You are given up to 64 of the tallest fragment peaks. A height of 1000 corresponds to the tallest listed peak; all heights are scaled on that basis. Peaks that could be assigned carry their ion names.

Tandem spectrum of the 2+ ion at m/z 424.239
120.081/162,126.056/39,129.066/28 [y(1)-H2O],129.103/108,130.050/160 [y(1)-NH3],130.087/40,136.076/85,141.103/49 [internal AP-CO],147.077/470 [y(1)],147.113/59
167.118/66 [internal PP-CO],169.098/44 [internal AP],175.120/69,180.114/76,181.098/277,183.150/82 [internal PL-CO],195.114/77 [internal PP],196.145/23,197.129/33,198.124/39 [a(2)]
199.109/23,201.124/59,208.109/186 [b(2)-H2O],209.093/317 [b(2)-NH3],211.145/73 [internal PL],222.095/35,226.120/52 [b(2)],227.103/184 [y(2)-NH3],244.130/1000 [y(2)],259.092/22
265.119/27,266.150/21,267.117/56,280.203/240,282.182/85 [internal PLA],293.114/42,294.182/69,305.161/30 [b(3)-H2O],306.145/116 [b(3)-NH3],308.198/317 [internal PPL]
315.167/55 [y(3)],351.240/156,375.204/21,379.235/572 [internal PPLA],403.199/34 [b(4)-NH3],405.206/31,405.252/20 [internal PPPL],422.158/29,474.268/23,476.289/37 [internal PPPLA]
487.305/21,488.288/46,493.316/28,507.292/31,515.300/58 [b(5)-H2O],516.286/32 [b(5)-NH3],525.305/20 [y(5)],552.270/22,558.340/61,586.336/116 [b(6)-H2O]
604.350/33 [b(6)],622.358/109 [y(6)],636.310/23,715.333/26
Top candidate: QPPPLAPQ
Confidence in the match: 99%
Lower-ranked matches: nothing close
Protein's organism: Homo sapiens
Neutral mass: 846.463 Da
Order taken from the database: Q1-P2, P4-L5

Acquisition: This one is from Homo sapiens. The study maps YAP residues phosphorylated by the kinase TAK1. Flag-tagged YAP was immunoprecipitated from HEK293T cells co-transfected with HA-tagged wild-type TAK1 or a kinase-dead TAK1 mutant, and its phosphorylation sites were compared by LC-MS/MS. Experimental condition: strain: HEK293T; material: cells; genotype: Flag-YAP with HA-TAK1 kinase-dead overexpression; extract: anti-Flag immunoprecipitate (YAP). Enzyme used for proteolysis: trypsin. Instrument: LTQ Orbitrap Elite (fragmentation by HCD).